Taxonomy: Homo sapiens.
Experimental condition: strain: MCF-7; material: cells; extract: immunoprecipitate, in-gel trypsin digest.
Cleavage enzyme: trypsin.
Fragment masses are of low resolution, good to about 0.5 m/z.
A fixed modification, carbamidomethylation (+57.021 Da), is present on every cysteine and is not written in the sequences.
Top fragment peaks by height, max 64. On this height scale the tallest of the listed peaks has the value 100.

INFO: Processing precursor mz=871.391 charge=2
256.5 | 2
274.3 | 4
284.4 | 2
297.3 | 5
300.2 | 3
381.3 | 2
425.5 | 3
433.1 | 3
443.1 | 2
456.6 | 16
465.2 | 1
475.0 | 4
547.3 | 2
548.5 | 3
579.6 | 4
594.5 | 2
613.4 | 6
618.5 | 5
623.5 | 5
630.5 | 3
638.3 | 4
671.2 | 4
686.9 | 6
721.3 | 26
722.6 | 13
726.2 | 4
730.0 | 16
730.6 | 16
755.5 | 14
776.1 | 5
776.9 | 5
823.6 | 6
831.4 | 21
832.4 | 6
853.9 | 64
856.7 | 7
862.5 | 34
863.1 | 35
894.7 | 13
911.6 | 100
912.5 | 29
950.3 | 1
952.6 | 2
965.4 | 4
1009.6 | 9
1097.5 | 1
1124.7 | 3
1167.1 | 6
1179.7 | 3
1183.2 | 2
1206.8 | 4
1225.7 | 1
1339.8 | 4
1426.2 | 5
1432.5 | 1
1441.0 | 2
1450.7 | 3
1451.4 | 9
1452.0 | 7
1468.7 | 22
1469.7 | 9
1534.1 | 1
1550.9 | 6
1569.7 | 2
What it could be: {"GPESESEDHRASGEVR": "90%"}
Modifications: none | Calculated mass: 1740.7663 Da | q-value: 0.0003 | Organism: Homo sapiens | Observed mass: 1740.767 Da
Annotated peaks:
256.5 | 2 "?"
274.3 | 4 "y2"
284.4 | 2 "b3"
297.3 | 5 "?"
300.2 | 3 "?"
381.3 | 2 "?"
425.5 | 3 "?"
433.1 | 3 "?"
443.1 | 2 "?"
456.6 | 16 "y8++"
465.2 | 1 "?"
475.0 | 4 "?"
547.3 | 2 "y5"
548.5 | 3 "?"
579.6 | 4 "?"
594.5 | 2 "?"
613.4 | 6 "?"
618.5 | 5 "y6"
623.5 | 5 "?"
630.5 | 3 "?"
638.3 | 4 "?"
671.2 | 4 "?"
686.9 | 6 "?"
721.3 | 26 "?"
722.6 | 13 "?"
726.2 | 4 "?"
730.0 | 16 "y13++"
730.6 | 16 "?"
755.5 | 14 "?"
776.1 | 5 "?"
776.9 | 5 "?"
823.6 | 6 "?"
831.4 | 21 "b8"
832.4 | 6 "b8 13C"
853.9 | 64 "?"
856.7 | 7 "?"
862.5 | 34 "parent-H2O++"
863.1 | 35 "?"
894.7 | 13 "y8-NH3"
911.6 | 100 "y8"
912.5 | 29 "y8 13C"
950.3 | 1 "?"
952.6 | 2 "?"
965.4 | 4 "?"
1009.6 | 9 "y9-NH3"
1097.5 | 1 "?"
1124.7 | 3 "b10"
1167.1 | 6 "?"
1179.7 | 3 "?"
1183.2 | 2 "?"
1206.8 | 4 "?"
1225.7 | 1 "?"
1339.8 | 4 "b13"
1426.2 | 5 "?"
1432.5 | 1 "?"
1441.0 | 2 "?"
1450.7 | 3 "b14-H2O"
1451.4 | 9 "?"
1452.0 | 7 "?"
1468.7 | 22 "b14"
1469.7 | 9 "b14 13C"
1534.1 | 1 "?"
1550.9 | 6 "b15-NH3"
1569.7 | 2 "?"